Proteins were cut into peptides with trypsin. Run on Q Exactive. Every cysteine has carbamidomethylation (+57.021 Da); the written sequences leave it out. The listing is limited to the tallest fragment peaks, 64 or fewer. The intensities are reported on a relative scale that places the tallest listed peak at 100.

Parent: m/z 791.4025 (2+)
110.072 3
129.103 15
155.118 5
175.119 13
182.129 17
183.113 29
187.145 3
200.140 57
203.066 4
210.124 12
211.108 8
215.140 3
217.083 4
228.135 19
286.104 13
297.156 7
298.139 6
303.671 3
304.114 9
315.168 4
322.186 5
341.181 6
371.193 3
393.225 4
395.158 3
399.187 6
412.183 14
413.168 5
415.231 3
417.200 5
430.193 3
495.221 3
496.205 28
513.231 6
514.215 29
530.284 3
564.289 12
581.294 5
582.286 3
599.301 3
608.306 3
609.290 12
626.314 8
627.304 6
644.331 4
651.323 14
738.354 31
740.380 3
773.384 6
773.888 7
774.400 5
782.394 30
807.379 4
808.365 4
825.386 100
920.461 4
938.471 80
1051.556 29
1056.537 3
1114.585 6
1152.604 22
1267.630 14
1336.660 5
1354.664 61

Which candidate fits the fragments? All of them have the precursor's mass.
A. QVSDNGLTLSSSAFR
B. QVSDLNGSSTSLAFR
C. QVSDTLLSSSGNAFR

Selected: C, QVSDTLLSSSGNAFR. The number of matched b and y ions is 9 for A, 9 for B and 16 for C.

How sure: confident, 99%
Assignments: 175.119 [y1]; 322.186 [y2]; 393.225 [y3]; 564.289 [y5]; 651.323 [y6]; 738.354 [y7]; 825.386 [y8]; 938.471 [y9]; 1051.556 [y10]; 1152.604 [y11]; 1267.630 [y12]; 1354.664 [y13]; 228.135 [b2]; 315.168 [b3]; 430.193 [b4]; 644.331 [b6]; 807.379 [y8-H2O]; 808.365 [y8-NH3]; 920.461 [y9-H2O]; 1336.660 [y13-H2O]; 210.124 [b2-H2O]; 211.108 [b2-NH3]; 297.156 [b3-H2O]; 298.139 [b3-NH3]; 412.183 [b4-H2O]; 413.168 [b4-NH3]; 513.231 [b5-H2O]; 514.215 [b5-NH3]; 626.314 [b6-H2O]; 627.304 [b6-NH3]; 740.380 [b7-NH3]; 200.140 [a2]; 782.394 [prec-H2O²⁺]; 187.145 [int. TL-CO]; 203.066 [int. SD]; 215.140 [int. TL]; 217.083 [int. DT]; 286.104 [int. SDT-H2O]; 304.114 [int. SDT]; 417.200 [int. SDTL]